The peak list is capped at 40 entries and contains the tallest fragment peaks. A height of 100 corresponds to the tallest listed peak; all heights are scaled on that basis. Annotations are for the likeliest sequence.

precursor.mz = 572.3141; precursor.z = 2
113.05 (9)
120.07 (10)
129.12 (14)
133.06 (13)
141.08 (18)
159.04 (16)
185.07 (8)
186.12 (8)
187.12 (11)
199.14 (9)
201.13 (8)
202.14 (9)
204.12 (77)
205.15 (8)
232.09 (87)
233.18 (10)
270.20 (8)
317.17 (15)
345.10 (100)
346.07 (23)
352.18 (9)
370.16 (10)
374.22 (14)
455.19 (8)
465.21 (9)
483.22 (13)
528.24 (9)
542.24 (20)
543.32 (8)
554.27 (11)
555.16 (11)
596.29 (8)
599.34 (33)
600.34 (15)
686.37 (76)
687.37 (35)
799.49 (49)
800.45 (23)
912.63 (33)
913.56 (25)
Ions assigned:
ion	m/z
y2 +GK	204.12
y4 +GI	374.22
y6 +PA	542.24
y7 +G	599.34
y8 +S	686.37
y9 +L	799.49
y10 +L	912.63
b2 +C(+57.02)A	232.09
b3 +L	345.10
y1-H2O	129.12
y2-NH3	187.12
b5-NH3	528.24
a1	133.06
y3 or a3	317.17
y6 isotope	543.32
y7 isotope	600.34
y8 isotope	687.37
y9 isotope	800.45
Possible sequences: {"C(+57.02)ALLSGPAGIGK": "high, 99%"}
Elemental formula: C49H86N14O15S | Observed mass: 1142.614 Da | Residues whose order the peaks leave open: C1-A2, P7-A8, G9-I10, G11-K12

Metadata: Sample: Plasmodium berghei anka. The fragment scans are low resolution (about ±0.5 m/z).